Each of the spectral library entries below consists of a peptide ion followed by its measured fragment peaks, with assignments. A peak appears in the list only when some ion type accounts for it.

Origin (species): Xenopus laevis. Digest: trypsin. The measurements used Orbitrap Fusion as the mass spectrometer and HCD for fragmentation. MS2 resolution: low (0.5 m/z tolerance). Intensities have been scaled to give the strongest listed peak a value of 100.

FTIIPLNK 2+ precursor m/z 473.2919
129.06 : 29 y1-H2O
221.13 : 47 a2
231.17 : 20 b2-H2O
249.08 : 18 b2
261.08 : 31 y2
344.18 : 16 b3-H2O
374.16 : 12 y3
454.21 : 14 y4-NH3
471.19 : 100 y4
572.30 : 9 b5
584.24 : 24 y5
585.36 : 12 y5+i
685.33 : 8 b6
697.33 : 14 y6
799.45 : 5 b7
Match probability: 99%

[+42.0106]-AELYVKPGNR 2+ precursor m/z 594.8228
136.03 : 54 Y immonium
175.02 : 45 y1
243.02 : 87 b2
328.23 : 26 a3
356.10 : 95 b3
357.03 : 23 b3+i
417.32 : 35 y7^2
443.13 : 100 y4
444.13 : 25 y4+i
473.96 : 25 y8^2
519.13 : 33 b4
571.25 : 70 y5
670.28 : 71 y6
671.26 : 36 y6+i
833.33 : 70 y7
946.29 : 54 y8
947.42 : 15 y8+i
Match probability: 99%